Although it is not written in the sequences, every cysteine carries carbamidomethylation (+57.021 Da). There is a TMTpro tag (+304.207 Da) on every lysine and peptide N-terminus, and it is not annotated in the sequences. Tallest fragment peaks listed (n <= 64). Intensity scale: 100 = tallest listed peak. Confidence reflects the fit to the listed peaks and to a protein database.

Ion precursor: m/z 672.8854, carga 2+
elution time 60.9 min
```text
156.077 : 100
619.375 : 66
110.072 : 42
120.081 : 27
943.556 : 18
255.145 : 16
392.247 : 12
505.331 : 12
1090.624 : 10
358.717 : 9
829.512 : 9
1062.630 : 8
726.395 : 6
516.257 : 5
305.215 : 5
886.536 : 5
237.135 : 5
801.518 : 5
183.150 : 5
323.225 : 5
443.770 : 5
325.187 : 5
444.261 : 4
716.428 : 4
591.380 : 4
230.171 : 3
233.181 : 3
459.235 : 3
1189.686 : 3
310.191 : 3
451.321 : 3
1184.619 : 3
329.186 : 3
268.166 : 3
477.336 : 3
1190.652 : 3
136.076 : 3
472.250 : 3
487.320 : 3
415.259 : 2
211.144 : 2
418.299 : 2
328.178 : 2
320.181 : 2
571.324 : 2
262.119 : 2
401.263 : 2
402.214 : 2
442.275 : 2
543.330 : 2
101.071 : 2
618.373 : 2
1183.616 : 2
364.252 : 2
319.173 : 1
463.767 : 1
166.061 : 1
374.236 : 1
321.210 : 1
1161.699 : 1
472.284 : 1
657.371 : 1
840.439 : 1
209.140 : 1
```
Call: SINPLGGFVH (99%)
Mods: only the fixed ones
Molecular formula: C56[13C]7H98N14[15N]2O16
Theoretical neutral mass: 1343.7522 Da
Mass error: +3.0 ppm
Explained intensity: 83%
Bonds covered: 9 of 9
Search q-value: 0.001
Source protein: Large ribosomal subunit protein uL3 (RPL3, P39023)
Location: 313-322
Taxon: Homo sapiens
Ion assignments:
```text
156.077 : 100 y1+
619.375 : 66 b3+
110.072 : 42 immonium H
120.081 : 27 immonium F
943.556 : 18 b7+
255.145 : 16 y2+
392.247 : 12 b1+
505.331 : 12 b2+
1090.624 : 10 b8+
358.717 : 9 none
829.512 : 9 b5+
1062.630 : 8 a8+
726.395 : 6 y7+
516.257 : 5 y5+
305.215 : 5 cleaved tag
886.536 : 5 b6+
237.135 : 5 y2-H2O+
801.518 : 5 a5+
183.150 : 5 int. PL-CO
323.225 : 5 none
443.770 : 5 none
325.187 : 5 int. INP
444.261 : 4 none
716.428 : 4 b4+
591.380 : 4 a3+
230.171 : 3 none
233.181 : 3 none
459.235 : 3 y4+
1189.686 : 3 b9+
310.191 : 3 none
451.321 : 3 none
1184.619 : 3 none
329.186 : 3 none
268.166 : 3 int. PLG
477.336 : 3 a2+
1190.652 : 3 none
136.076 : 3 none
472.250 : 3 none
487.320 : 3 b2-H2O+
415.259 : 2 none
211.144 : 2 int. PL
418.299 : 2 none
328.178 : 2 none
320.181 : 2 none
571.324 : 2 int. PLGGFV
262.119 : 2 int. GGF
401.263 : 2 none
402.214 : 2 y3+
442.275 : 2 none
543.330 : 2 none
101.071 : 2 none
618.373 : 2 none
1183.616 : 2 none
364.252 : 2 a1+
319.173 : 1 none
463.767 : 1 none
166.061 : 1 none
374.236 : 1 none
321.210 : 1 none
1161.699 : 1 a9+
472.284 : 1 none
657.371 : 1 none
840.439 : 1 y8+
209.140 : 1 none
```

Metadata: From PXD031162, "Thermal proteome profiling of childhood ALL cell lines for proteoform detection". Sample: Homo sapiens. Cells heated 3 min at 8 temperatures (41–63 °C), freeze-thaw lysis, soluble fraction digested with Lys-C/trypsin, TMTpro 16-plex labeled (two cell lines per set), HiRIEF fractionation (pI 3-10), nanoLC C18 on Q Exactive HF, DDA top5 HCD. Recorded for this sample: material: cells; health: childhood B cell precursor acute lymphoblastic leukemia; extract: soluble protein after heat treatment; fraction: 55. Peptides were produced with trypsin as the protease. Setup: Q Exactive HF, HCD.